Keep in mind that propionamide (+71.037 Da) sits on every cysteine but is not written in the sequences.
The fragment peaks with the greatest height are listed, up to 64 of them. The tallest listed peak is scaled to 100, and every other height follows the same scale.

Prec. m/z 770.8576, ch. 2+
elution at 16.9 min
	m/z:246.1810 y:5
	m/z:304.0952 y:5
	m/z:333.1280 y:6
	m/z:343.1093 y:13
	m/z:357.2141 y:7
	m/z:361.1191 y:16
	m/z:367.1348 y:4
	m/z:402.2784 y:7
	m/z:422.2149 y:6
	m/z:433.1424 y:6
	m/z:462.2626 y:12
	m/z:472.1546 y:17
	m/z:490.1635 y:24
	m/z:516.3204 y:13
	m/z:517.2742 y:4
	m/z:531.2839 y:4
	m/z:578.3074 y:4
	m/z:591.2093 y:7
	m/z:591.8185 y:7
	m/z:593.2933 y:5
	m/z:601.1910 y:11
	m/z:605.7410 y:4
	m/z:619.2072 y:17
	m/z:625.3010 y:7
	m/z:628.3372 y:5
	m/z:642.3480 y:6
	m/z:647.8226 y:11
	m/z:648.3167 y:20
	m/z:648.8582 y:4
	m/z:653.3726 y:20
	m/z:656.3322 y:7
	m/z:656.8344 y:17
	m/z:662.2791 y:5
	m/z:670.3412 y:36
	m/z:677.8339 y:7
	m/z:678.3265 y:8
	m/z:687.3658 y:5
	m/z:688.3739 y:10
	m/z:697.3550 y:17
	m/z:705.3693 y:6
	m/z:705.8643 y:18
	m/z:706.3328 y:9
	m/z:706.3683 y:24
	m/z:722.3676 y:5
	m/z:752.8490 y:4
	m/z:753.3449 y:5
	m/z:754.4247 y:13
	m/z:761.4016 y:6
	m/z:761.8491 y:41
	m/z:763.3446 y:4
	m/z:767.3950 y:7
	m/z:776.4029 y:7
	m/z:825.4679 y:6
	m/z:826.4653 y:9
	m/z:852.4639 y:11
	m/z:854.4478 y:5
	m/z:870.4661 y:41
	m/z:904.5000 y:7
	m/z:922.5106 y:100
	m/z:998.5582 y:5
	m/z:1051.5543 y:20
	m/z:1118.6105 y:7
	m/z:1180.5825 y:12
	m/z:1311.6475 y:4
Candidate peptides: {"EGCEEPATHNALAK": "secure, 99%"}
Mods: only the fixed ones
Mass error: +1.2 ppm
Bond coverage: 12 of 13
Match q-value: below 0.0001
Neutral mass: 1539.701 Da
Cleavage: one end was not made by the enzyme
Order taken from the database: A13-K14
Peak annotations: y4 402.2784; y5 +N 516.3204; y6 +H 653.3726; y7 +T 754.4247; y8 +A 825.4679; y9 +P 922.5106; y10 +E 1051.5543; y11 +E 1180.5825; y12^2+ +C 677.8339; y13^2+ +G 706.3328; b3 +EGC 361.1191; b4 +E 490.1635; b5 +E 619.2072; b11^2+ 605.7410; b12^2+ +L 662.2791; y9-H2O 904.5000; y10-H2O^2+ 517.2742; b3-H2O 343.1093; b4-H2O 472.1546; b5-H2O 601.1910; a3 333.1280; a5 591.2093; parent-H2O^2+ 761.8491; internal CE 304.0952; internal CEE 433.1424

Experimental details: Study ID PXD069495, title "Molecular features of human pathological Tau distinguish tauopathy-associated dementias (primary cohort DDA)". The sample under study is from Homo sapiens. The sample: material: cerebral cortex; clinical group: chronic traumatic encephalopathy; extract: sarkosyl-insoluble fraction. Protein cleavage by trypsin. Analysis was carried out on timsTOF Pro.